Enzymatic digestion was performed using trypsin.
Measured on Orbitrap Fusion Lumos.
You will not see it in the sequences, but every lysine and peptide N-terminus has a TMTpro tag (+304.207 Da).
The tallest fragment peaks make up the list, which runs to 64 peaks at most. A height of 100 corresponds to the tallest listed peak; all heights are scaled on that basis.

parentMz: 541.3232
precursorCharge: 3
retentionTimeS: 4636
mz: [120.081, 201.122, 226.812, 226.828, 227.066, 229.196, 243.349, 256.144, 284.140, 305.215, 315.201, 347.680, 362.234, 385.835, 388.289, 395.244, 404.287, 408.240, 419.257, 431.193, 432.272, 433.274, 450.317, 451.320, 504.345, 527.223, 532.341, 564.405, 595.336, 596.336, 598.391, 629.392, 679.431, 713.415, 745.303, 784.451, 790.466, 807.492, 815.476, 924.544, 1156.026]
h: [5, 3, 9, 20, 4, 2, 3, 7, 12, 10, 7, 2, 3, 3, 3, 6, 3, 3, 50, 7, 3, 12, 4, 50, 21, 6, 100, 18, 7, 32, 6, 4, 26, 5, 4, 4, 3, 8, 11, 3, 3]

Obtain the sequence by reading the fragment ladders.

Given a precursor m/z of 541.3232 and a charge of 3+, the neutral mass equals 1620.948 Da.

From the C-terminus, the y series, with water plus one proton (19.018) as its origin:
y1 451.320: +432.302 = K(+304.21)
y2 564.405: +113.085 = L/I
y3 679.431: +115.026 = D
y4 807.492: +128.061 = Q
Last y -> MH+ (whole peptide): 814.46 = a gap, not read here

b-ion series, N-terminus onward, starting at 1.007 (a proton):
b1 419.257: +418.250 = N with the terminal +304.21
b2 532.341: +113.084 = L/I
b3 629.392: +97.051 = P
b4 815.476: +186.084 = W

The match is the peptide NLPWQDLK. Its calculated mass is 1620.948 Da. Note that the steps do not separate L from I.

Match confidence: 99%
Peak identities: 256.144 = int(PW-CO) | 284.140 = int(PW) | 305.215 = cleaved tag | 395.244 = y4-H2O(2+) | 419.257 = b1 | 451.320 = y1 | 504.345 = a2 | 527.223 = int(PWQD) | 532.341 = b2 | 564.405 = y2 | 629.392 = b3 | 679.431 = y3 | 790.466 = y4-NH3 | 807.492 = y4 | 815.476 = b4